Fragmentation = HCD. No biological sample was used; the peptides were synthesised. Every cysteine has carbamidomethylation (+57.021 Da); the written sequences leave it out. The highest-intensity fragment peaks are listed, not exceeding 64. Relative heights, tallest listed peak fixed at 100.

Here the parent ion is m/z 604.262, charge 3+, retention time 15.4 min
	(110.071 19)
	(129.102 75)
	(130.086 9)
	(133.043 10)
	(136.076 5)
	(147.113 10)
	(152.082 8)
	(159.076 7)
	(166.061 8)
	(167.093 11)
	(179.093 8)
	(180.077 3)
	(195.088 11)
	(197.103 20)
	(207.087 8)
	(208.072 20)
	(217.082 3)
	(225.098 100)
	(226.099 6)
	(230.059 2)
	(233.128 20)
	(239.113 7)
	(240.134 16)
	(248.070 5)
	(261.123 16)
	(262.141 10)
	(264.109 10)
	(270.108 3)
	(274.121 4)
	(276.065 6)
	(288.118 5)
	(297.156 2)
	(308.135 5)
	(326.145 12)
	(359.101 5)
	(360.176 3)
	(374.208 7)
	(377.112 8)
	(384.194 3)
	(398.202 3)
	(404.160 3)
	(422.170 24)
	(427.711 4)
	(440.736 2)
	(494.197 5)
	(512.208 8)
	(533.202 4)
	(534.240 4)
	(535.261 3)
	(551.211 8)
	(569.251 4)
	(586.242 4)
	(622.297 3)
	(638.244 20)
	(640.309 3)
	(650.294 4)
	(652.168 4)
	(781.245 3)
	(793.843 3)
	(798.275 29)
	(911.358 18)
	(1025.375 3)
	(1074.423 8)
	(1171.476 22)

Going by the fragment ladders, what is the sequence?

A precursor at m/z 604.262 with charge 3+ means a neutral mass of 1809.764 Da.

y-ion series, C-terminus onward, starting at 19.018 (water plus a proton):
y1 147.113: +128.095 = K
y2 262.141: +115.028 = D
y3 422.170: +160.029 = C(+57.02)
y4 551.211: +129.041 = E
y5 638.244: +87.033 = S
y6 798.275: +160.031 = C(+57.02)
y7 911.358: +113.083 = L/I
y8 1074.423: +163.065 = Y
y9 1171.476: +97.053 = P
Interval from the last y ion to the full peptide (MH+): 639.30 = an unassigned stretch

b-ion series, N-terminus onward, starting at 1.007 (a proton):
b2 225.098: +224.091 = a gap that may be H + S (this step gives no order)
b3 326.145: +101.047 = T
b ion 512.208: +186.063 = a gap that may be W, or A + D, or E + G (this step gives no order)
b ion 640.309: +128.101 = K

The steps fix <224.091>T<186.063>KPYLCSECDK, where a mass stands for residues that they leave open. Read L as L or I.

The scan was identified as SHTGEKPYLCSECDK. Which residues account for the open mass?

SH weighs 224.091, for the gap of 224.091.
GE weighs 186.064, for the gap of 186.063.
Total: 1809.766 Da calculated, 1809.764 Da from the precursor.

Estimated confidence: 0.99
Marked peaks:
immonium H: 110.071
y1-H2O: 129.102
y1-NH3: 130.086
immonium C(cam): 133.043
immonium Y: 136.076
y1: 147.113
int TG: 159.076
a2: 197.103
b2-H2O: 207.087
int SE: 217.082
b2: 225.098
b2 isotope: 226.099
int CS-H2O: 230.059
int PY-CO: 233.128
int HT: 239.113
int CS: 248.070
int PY: 261.123
y2: 262.141
int TGE-H2O: 270.108
int LC: 274.121
int CD: 276.065
int TGE: 288.118
b3-H2O: 308.135
b3: 326.145
int CSE-H2O: 359.101
b7-H2O^2+: 360.176
int PYL: 374.208
int CSE: 377.112
y3-H2O: 404.160
y3: 422.170
b5-H2O: 494.197
b5: 512.208
y4-H2O: 533.202
int PYLC: 534.240
y4: 551.211
y9^2+: 586.242
b6-H2O: 622.297
y5: 638.244
b6: 640.309
y10^2+: 650.294
y6-NH3: 781.245
y13^2+: 793.843
y6: 798.275
y7: 911.358
y8: 1074.423
y9: 1171.476